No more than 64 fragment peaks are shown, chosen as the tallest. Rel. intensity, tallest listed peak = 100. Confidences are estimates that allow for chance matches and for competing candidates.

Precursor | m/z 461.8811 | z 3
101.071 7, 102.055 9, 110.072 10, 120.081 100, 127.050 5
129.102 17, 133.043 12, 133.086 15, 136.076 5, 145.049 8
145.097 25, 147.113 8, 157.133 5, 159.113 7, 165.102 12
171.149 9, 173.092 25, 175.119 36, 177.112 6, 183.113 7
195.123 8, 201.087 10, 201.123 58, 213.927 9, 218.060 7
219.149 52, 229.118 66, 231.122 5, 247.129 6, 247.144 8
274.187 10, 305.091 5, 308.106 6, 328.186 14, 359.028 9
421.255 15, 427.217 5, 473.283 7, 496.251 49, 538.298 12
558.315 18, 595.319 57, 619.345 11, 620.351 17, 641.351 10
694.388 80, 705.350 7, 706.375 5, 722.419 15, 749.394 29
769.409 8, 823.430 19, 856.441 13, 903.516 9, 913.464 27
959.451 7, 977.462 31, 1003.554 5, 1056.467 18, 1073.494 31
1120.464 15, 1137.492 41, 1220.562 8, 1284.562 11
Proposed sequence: VFC[Carbamidomethyl]GSQM[Oxidation]HFVR
ID confidence: very high, 99%
Precursor error: -0.6 ppm
Explained intensity: 41%
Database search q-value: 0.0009
Source protein: Glucose-6-phosphate 1-dehydrogenase (G6PD, P11413)
Residues: 444-454
Organism: Homo sapiens
Measured neutral mass: 1382.621 Da
Specificity: one end was not made by the enzyme
Residues the ladder does not order: G4-Q6
Marked peaks: 175.119 y1; 274.187 y2; 421.255 y3; 558.315 y4; 705.350 y5; 977.462 y8; 1137.492 y9; 1284.562 y10; 247.144 b2; 641.351 y5-CH4SO; 769.409 y6-CH4SO; 856.441 y7-CH4SO; 913.464 y8-CH4SO; 959.451 y8-H2O; 1073.494 y9-CH4SO; 1120.464 y9-NH3; 1220.562 y10-CH4SO; 219.149 a2; 305.091 C[Carbamidomethyl]GS internal; 101.071 imm Q; 110.072 imm H; 120.081 imm F; 133.043 imm C(cam)

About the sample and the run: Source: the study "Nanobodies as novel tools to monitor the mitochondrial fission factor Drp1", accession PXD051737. The origin of the sample is Homo sapiens. Proteins were digested with trypsin. The instrument was Q Exactive HF. Charge deconvolution was applied to those fragments whose charge was readable.